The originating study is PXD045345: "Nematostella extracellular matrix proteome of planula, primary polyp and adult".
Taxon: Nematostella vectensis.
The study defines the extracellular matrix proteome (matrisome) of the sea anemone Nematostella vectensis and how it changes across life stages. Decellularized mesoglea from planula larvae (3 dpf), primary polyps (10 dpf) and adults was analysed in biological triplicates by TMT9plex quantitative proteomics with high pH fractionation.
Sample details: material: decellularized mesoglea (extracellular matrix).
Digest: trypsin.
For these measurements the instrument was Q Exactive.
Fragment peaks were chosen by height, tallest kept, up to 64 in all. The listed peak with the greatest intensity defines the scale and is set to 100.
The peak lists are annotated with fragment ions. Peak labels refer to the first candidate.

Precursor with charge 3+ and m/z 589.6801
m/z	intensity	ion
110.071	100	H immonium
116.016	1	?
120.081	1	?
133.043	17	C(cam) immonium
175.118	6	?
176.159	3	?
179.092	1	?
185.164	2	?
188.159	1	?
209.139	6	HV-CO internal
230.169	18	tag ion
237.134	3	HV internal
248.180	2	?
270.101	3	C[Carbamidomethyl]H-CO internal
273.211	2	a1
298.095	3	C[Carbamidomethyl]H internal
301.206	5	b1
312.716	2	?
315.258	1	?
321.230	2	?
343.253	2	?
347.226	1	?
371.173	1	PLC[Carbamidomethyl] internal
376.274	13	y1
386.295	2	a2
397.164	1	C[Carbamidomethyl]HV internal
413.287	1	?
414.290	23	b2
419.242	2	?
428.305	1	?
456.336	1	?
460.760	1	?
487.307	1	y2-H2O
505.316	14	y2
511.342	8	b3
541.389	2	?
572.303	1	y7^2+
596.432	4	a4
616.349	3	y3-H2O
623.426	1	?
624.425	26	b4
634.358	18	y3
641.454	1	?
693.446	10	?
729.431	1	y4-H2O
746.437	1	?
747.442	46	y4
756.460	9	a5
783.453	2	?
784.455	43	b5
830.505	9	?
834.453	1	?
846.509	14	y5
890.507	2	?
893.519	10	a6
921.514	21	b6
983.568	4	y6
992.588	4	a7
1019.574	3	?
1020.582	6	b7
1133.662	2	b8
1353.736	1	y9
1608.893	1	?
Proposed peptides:
1. [TMT6plex]-ALPLC[Carbamidomethyl]HVLEEK[TMT6plex] | almost certain, 99%
Formula: C74[13C]8H137N17[15N]2O21S; Monoisotopic mass: 1766.0166 Da; Error: +1.0 ppm; Cleavages seen: 10 of 10; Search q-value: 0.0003; From protein: AAA+ ATPase domain-containing protein (NEMVEDRAFT_v1g245829, A7SK91); Taxon: Nematostella vectensis; Measured neutral mass: 1766.018 Da; Residues whose order the peaks leave open: none